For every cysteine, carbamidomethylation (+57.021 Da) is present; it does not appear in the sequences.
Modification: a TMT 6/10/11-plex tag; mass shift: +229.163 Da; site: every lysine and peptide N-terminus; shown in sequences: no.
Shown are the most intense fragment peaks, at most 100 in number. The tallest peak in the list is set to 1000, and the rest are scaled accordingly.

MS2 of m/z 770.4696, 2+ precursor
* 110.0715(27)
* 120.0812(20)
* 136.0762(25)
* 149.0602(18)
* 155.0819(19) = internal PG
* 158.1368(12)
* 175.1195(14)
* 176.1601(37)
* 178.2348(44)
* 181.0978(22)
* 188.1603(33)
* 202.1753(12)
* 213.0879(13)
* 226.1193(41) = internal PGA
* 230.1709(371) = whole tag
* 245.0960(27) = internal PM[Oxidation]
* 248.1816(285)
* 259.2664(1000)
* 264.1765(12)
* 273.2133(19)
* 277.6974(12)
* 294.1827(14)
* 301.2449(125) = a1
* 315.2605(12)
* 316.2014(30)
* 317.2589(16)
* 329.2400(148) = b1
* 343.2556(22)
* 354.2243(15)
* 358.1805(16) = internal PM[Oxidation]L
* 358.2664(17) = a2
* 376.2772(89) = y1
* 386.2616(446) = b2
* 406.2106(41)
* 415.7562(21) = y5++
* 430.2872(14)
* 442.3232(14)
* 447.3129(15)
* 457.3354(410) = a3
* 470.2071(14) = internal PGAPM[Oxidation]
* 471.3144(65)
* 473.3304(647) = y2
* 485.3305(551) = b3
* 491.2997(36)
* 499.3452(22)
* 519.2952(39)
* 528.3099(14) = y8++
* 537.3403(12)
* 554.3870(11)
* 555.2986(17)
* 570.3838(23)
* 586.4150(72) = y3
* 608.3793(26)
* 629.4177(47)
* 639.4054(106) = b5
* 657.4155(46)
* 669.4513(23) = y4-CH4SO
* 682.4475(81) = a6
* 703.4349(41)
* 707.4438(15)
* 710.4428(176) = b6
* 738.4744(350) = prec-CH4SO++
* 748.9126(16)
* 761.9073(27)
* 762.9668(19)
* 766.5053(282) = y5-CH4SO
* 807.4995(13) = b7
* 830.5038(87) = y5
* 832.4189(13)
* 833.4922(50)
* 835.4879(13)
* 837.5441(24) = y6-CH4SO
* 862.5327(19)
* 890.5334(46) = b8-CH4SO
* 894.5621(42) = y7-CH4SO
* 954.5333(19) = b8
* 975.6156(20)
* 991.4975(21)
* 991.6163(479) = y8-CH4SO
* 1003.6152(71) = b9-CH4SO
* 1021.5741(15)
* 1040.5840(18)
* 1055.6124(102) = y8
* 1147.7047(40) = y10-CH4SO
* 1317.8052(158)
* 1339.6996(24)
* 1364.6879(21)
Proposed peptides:
  VGVPGAPM[Oxidation]LPK - secure, 99%
Modifications: oxidation on M8 | Chemical formula: C65[13C]8H124N14[15N]2O17S | Calculated mass: 1538.9260 Da | Measured neutral mass: 1538.925 Da | Termini: one end was not made by the enzyme

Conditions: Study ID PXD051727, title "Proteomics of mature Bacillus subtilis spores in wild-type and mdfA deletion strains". Species sampled: Bacillus subtilis PY79. The sample: strain: PY79; material: mature spores; extract: high pH reversed-phase peptide fraction; fraction: 7. Enzyme used for proteolysis: trypsin. Recorded on Orbitrap Fusion.